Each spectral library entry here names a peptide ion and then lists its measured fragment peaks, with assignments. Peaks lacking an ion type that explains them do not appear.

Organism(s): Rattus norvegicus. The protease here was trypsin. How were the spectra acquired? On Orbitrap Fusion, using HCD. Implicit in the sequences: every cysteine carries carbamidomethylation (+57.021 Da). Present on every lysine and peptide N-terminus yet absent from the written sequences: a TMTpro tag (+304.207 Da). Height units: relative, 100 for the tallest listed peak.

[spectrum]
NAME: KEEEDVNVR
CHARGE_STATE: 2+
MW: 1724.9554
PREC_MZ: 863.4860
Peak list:
158.092[6] "y1-NH3"
175.119[23] "y1"
214.119[7] "internal VN"
257.161[6] "y2-NH3"
274.187[8] "y2"
305.214[14] "cleaved tag"
371.203[7] "y3-NH3"
388.230[5] "y3"
470.273[3] "y4-NH3"
487.299[100] "y4"
562.824[4] "b4++"
602.326[20] "y5"
620.339[13] "b5++"
669.873[5] "b6++"
726.893[7] "b7++"
731.367[6] "y6"
737.516[6] "b1"
860.409[11] "y7"
866.558[3] "b2"
989.451[7] "y8"
995.601[4] "b3"
1124.647[3] "b4"
1239.666[4] "b5"
1452.774[4] "b7"
ID confidence: 99%